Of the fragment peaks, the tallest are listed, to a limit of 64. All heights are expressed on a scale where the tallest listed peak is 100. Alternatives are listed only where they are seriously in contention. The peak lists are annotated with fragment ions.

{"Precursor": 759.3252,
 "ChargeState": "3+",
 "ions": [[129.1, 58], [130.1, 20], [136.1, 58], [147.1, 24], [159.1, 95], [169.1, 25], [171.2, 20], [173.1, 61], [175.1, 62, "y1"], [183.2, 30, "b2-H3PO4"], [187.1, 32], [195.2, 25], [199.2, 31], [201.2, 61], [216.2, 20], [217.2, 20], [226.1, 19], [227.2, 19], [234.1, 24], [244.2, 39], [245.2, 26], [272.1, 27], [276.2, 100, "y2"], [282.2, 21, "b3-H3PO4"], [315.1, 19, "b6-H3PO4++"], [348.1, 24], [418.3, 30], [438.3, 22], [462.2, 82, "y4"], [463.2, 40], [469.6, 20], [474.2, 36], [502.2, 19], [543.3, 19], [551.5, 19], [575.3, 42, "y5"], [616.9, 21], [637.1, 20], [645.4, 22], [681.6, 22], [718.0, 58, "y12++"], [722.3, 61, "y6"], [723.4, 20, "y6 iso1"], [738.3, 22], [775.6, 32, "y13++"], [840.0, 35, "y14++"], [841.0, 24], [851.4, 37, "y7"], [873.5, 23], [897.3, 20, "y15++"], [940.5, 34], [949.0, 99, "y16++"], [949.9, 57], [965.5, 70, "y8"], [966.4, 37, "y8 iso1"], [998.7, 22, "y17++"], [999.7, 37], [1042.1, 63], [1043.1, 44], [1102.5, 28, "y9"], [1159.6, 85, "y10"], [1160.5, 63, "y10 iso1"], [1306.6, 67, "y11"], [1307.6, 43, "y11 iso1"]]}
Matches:
1. IS[Phospho]VCDEDKFGHNEFIGETR (99%)
PTMs: phosphorylation on S2 | Molecular formula: C94H143N26O36PS | Matched intensity: 46% | Bond coverage: 16 of 18 | Protein match: Rabphilin-3A (Rph3a, P47708) | Position in protein: 467-485 | Measured neutral mass: 2274.954 Da | Residues whose order the peaks leave open: I1-S2, G16-E17

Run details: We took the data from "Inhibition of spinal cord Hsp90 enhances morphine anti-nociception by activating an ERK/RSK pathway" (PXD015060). Origin (species): Mus musculus. Sample conditions: material: spinal cord lysate; extract: SDS-PAGE gel slice, in-gel trypsin digest. Spectra were acquired on Orbitrap Fusion Lumos. Low-resolution MS/MS; allow 0.5 m/z on fragment masses.